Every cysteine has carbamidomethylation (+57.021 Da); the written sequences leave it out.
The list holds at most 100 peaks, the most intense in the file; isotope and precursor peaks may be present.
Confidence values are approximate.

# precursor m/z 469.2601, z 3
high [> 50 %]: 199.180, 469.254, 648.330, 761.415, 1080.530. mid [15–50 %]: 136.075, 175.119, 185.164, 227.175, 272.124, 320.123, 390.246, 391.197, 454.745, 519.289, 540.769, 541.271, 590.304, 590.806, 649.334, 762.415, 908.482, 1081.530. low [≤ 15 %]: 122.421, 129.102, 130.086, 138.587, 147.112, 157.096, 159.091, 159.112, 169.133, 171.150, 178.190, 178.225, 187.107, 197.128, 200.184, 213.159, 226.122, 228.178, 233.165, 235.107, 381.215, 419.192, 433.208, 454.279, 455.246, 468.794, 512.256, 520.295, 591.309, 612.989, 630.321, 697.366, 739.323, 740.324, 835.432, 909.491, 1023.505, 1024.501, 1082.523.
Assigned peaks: 175.119 y1, 390.246 y3, 519.289 y4, 648.330 y5, 761.415 y6, 381.215 y6++, 908.482 y7, 454.745 y7++, 1023.505 y8, 512.256 y8++, 1080.530 y9, 540.769 y9++, 590.304 y10++, 227.175 b2, 630.321 y5-H2O, 199.180 a2, 129.102 int(VG-CO), 157.096 int(VG), 185.164 int(LV-CO), 213.159 int(LV), 272.124 int(VGD), 320.123 int(GDF), 419.192 int(VGDF), 433.208 int(GDFI), 200.184 a2 iso1, 228.178 b2 iso1, 455.246 y7++ iso1, 520.295 y4 iso1, 541.271 y9++ iso1, 590.806 y10++ iso1, 591.309 y10++ iso2, 649.334 y5 iso1, 762.415 y6 iso1, 909.491 y7 iso1, 1024.501 y8 iso1, 1081.530 y9 iso1
Plausible peptides:
1. LLVGDFIEESKR, 0.99
Chemical formula: C63H104N16O20
Calculated monoisotopic mass: 1404.7613 Da
Error: -2.0 ppm
Bond coverage: 9 of 11
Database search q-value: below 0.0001
Protein: Intermembrane lipid transfer protein VPS13D (VPS13D, Q5THJ4)
Position in protein: 695-706
Taxon: Homo sapiens
Neutral mass: 1404.758 Da
Order not fixed by the main ion series: S10-K11

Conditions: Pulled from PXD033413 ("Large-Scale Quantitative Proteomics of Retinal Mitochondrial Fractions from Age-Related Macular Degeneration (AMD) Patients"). The sample analysed here came from Homo sapiens. Sample conditions: material: retinal pigment epithelium, organelle-enriched fraction; clinical group: early AMD (Minnesota Grading System stage 2). The protease used was trypsin. The mass spectrometer was Orbitrap Fusion Lumos.